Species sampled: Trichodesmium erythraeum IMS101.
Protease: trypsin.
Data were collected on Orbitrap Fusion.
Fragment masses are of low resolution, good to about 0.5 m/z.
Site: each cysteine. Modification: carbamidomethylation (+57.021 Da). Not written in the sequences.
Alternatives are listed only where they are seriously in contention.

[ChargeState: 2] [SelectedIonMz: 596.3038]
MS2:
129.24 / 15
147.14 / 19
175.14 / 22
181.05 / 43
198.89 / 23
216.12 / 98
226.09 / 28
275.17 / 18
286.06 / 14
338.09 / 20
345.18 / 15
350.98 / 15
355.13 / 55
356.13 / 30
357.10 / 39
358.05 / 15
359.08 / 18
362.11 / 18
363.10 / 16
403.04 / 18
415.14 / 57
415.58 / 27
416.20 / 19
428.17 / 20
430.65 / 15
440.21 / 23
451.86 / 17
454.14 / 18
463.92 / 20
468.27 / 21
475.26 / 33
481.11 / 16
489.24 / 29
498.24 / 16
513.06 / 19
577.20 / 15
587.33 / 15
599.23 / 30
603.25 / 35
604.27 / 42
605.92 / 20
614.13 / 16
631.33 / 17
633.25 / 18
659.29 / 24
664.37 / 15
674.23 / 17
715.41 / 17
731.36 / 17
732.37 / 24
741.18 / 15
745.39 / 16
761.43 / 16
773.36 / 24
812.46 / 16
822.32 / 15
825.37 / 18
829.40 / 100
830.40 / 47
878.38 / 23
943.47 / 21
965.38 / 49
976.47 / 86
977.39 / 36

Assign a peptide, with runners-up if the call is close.
* SQFPQELQSK: secure

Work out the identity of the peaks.
y_1 at 147.14; y_3 at 362.11; y_4 at 475.26; y_5 at 604.27; y_6 at 732.37; y_7 at 829.40; y_7^2 at 415.14; y_8 at 976.47; b_2 at 216.12; b_3 at 363.10; y_3-NH3 or b_3-H2O at 345.18; b_7-H2O or y_7-NH3 at 812.46; precursor-H2O^2 at 587.33; y_8 M+1 at 977.39

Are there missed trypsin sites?
There are none.

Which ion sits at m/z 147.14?
m/z 147.14 is identified as y_1, representing the last residue (K), charge 1+.

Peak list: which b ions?
b2 and b3.